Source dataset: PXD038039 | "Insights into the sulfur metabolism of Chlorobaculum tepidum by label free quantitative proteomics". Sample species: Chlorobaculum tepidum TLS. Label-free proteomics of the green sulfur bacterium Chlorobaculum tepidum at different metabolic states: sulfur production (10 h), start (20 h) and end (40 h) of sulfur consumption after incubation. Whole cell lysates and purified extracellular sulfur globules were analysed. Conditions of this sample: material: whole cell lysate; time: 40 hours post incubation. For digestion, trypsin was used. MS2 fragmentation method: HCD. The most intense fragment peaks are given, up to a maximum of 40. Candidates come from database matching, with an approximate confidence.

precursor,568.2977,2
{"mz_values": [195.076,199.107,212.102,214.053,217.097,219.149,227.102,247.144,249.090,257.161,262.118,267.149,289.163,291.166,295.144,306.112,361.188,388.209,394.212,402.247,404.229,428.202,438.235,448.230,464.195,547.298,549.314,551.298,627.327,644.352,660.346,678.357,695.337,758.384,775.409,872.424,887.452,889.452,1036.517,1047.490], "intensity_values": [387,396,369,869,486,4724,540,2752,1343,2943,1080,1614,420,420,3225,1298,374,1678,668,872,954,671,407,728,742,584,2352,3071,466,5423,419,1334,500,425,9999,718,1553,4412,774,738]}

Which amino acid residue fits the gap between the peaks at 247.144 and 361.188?
Difference 114.044, in line with asparagine (N) (residue mass 114.043).

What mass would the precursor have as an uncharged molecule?
Mass (neutral) 1134.581 Da, computed as (m/z − 1.00728) × 2.

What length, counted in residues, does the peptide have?
Residues: 9.

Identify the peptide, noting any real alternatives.
VFNPEFLNR
Assignment confidence: confident

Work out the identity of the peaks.
m/z 289.163: y2
m/z 402.247: y3
m/z 549.314: y4
m/z 678.357: y5
m/z 775.409: y6
m/z 388.209: y6^2
m/z 889.452: y7
m/z 1036.517: y8
m/z 247.144: b2
m/z 361.188: b3
m/z 660.346: y5-18
m/z 758.384: y6-17
m/z 872.424: y7-17
m/z 219.149: a2
m/z 199.107: int PE-28
m/z 212.102: int NP
m/z 227.102: int PE
m/z 262.118: int FN